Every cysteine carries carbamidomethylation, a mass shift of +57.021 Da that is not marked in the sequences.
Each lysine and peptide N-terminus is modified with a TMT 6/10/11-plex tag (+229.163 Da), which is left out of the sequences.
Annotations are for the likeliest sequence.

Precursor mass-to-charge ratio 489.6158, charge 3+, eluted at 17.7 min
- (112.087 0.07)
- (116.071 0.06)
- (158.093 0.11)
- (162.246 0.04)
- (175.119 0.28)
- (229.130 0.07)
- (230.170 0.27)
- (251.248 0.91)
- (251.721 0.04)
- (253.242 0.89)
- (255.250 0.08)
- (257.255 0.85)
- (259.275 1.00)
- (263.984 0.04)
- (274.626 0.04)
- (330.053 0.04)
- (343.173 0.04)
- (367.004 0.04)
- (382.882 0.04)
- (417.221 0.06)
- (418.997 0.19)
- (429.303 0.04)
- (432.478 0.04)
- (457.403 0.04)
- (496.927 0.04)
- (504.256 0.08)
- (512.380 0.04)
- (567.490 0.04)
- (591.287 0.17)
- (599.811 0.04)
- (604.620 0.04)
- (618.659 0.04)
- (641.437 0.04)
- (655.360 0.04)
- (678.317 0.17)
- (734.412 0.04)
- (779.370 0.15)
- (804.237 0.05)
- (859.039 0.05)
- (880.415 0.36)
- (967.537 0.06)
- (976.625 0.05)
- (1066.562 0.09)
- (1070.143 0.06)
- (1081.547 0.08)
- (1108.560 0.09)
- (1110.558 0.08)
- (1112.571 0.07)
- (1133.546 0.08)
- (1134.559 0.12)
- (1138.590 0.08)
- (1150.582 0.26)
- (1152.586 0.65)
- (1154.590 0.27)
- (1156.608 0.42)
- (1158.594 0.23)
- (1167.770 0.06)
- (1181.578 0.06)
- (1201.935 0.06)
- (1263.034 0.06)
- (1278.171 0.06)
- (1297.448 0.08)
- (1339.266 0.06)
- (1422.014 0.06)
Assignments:
R-NH3 immonium 112.087
y1-NH3 158.093
y1 175.119
y2-NH3 229.130
whole tag 230.170
y3-NH3 343.173
y4 417.221
y5 504.256
y6 591.287
y7 678.317
y8 779.370
y9 880.415
Sequence: KTTSSSGNAR
Estimated confidence: almost certain
Mods: only the fixed ones; Explained intensity: 18%; Protein match: Protein transport protein SEC61 subunit beta (MGAL_10B027958, A0A8B6HF43); Residues: 36-45; Protein's organism: Mytilus galloprovincialis; Stretches of unproven order: G7-A9

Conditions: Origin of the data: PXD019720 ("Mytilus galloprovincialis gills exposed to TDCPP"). The sample is from Mytilus galloprovincialis. Conditions of this sample: run type: fraction series; material: gills; mixed conditions: control, solvent control (acetone) and TDCPP 10 µg/L at 7 and 28 days; extract: high pH reversed-phase peptide fraction; fraction: fraction 6. Proteolysis was carried out with trypsin. Measurements were performed with LTQ Orbitrap Elite as the instrument.